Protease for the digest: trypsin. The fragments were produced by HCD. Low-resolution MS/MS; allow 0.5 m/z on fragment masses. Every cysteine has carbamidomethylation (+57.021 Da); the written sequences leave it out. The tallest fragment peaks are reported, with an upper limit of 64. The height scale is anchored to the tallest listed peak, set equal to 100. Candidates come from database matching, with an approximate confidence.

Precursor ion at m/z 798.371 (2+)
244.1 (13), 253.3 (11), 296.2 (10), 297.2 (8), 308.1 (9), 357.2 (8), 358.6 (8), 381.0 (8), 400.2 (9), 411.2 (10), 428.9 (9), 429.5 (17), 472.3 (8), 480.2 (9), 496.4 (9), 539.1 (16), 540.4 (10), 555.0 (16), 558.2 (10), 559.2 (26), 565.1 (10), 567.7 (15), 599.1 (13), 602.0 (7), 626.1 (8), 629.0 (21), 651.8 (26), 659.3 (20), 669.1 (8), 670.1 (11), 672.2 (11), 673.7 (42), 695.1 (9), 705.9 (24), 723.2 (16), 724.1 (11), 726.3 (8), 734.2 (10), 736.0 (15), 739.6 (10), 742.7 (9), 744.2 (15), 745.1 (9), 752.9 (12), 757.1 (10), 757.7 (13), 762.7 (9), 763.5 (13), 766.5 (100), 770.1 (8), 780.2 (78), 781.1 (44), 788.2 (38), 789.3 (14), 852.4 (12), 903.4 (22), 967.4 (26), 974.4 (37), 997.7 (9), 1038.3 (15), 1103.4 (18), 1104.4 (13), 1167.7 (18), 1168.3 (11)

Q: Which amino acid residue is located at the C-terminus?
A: Arginine, R.

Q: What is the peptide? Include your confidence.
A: GKKDEADEAATSAM(ox)R, probability 99%

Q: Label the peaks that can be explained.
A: 480.2 -> y4; 723.2 -> y7; 852.4 -> y8; 967.4 -> y9; 1038.3 -> y10; 705.9 -> y13 2+; 770.1 -> y14 2+; 558.2 -> b5; 744.2 -> b7; 602.0 -> b12 2+; 296.2 -> b3-H2O; 411.2 -> b4-H2O; 726.3 -> b7-H2O; 745.1 -> b7 iso1

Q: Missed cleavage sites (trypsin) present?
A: The count is 2, after K2 and K3.